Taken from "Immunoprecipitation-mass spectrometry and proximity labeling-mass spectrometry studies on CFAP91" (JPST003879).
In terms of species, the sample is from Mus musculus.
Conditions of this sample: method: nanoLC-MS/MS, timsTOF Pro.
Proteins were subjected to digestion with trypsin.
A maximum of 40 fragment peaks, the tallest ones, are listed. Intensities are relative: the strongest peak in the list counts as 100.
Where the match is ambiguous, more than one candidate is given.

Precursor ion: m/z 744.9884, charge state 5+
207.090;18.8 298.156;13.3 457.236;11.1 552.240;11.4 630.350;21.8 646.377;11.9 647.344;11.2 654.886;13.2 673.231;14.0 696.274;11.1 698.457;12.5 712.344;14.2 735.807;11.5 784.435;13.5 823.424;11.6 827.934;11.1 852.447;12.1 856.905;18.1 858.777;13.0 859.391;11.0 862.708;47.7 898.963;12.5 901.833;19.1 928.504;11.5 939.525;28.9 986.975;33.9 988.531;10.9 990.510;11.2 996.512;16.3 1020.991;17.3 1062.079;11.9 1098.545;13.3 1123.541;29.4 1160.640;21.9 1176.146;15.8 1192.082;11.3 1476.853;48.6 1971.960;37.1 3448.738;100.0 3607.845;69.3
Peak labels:
y(11)-NH3²⁺	646.377
y(11)²⁺	654.886
y(23)³⁺	901.833
y(8)	939.525
y(18)²⁺	1062.079
y(13)	1476.853
y(30)	3607.845
Suggested sequence: LC(+57.02)YNSNHENLKPQYLEQLPAQLKQFSLFLGK, probability 0.60; else another sequence or form, probability 0.40
Measured neutral mass: 3719.906 Da